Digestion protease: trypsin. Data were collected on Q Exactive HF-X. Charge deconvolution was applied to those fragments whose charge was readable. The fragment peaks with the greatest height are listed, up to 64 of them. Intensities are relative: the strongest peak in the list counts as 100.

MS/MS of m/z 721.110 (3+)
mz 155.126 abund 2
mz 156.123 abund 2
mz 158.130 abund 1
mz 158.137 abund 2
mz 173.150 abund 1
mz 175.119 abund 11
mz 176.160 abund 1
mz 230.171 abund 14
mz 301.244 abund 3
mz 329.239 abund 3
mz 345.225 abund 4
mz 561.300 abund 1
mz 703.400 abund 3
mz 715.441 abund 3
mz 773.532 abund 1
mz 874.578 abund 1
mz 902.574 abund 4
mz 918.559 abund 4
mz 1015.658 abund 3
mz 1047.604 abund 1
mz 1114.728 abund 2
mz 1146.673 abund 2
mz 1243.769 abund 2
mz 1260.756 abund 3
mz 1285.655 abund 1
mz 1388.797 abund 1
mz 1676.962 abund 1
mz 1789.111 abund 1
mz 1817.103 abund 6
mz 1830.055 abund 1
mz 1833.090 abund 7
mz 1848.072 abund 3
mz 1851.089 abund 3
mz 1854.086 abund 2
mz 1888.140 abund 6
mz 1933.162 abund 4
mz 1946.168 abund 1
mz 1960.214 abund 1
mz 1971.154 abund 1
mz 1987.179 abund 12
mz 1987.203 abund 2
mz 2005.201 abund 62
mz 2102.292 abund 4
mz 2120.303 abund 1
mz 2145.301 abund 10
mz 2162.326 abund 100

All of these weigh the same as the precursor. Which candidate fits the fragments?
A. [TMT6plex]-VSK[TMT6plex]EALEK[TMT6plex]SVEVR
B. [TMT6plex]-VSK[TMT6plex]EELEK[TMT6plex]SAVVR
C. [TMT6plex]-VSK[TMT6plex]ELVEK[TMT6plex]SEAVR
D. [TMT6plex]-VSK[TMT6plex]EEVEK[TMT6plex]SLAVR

Option C, [TMT6plex]-VSK[TMT6plex]ELVEK[TMT6plex]SEAVR.

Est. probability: 99%
Explained peaks: cleaved tag = 230.17, y1 = 175.12, y12 = 1833.09, b10 = 1817.10, b11 = 1888.14, y3 = 345.23, b4 = 902.57, y6 = 918.56, b1 = 329.24, precursor-NH3 3+ = 715.44, a1 = 301.24, b5 = 1015.66, b12 = 1987.20, b7 = 1243.77, y8 = 1146.67, b6 = 1114.73, y7 = 1047.60, a10 = 1789.11, b3 = 773.53, a4 = 874.58, y5 = 561.30, y10 = 1388.80